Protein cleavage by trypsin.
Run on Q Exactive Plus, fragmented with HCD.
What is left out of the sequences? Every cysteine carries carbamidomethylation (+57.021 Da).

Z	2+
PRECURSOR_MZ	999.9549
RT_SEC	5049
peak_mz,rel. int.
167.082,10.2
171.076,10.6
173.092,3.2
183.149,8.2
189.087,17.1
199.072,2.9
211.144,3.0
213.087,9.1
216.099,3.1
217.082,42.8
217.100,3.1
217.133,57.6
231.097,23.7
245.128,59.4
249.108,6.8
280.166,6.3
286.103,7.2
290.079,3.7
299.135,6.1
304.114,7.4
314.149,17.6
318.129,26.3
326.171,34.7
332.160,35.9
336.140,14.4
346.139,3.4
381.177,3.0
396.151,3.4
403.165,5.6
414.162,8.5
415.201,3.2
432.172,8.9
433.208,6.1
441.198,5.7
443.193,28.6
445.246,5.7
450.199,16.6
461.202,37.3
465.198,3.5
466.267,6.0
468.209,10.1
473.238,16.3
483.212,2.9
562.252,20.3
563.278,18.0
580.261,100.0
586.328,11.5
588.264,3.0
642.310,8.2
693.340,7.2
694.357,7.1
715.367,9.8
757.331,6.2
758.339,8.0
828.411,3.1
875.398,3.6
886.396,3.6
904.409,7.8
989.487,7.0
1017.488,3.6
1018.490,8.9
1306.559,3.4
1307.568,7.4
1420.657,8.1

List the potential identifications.
GASTDPLDFIECIPFSET
Confidence: 99%
Other candidates: nothing close

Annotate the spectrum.
580.261	y5+
461.202	PFSE internal
332.160	PFS internal
326.171	DPL internal
318.129	y3-H2O+
231.097	y2-H2O+
562.252	y5-H2O+
314.149	PFS-H2O internal
473.238	PLDF internal
336.140	y3+
586.328	PLDFI internal
715.367	PLDFIE internal
432.172	b5+
414.162	b5-H2O+
642.310	b7+
904.409	b9+
304.114	STD internal
693.340	y6+
286.103	STD-H2O internal
249.108	y2+
757.331	b8+
299.135	b4-H2O+
441.198	DPLD internal
445.246	IPFS internal
403.165	IEC internal
886.396	b9-H2O+
1017.488	b10+
465.198	y4-H2O+
1306.559	b12+
216.099	b3+
483.212	y4+

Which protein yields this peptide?
Soluble lytic murein transglycosylase SdpA (sdpA, A0A0H3C7P1), residues 630 to 647.

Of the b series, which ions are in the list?
b3, b5, b7, b8, b9, b10 and b12.

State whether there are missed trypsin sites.
No site was missed.

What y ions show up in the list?
y2, y3, y4, y5 and y6.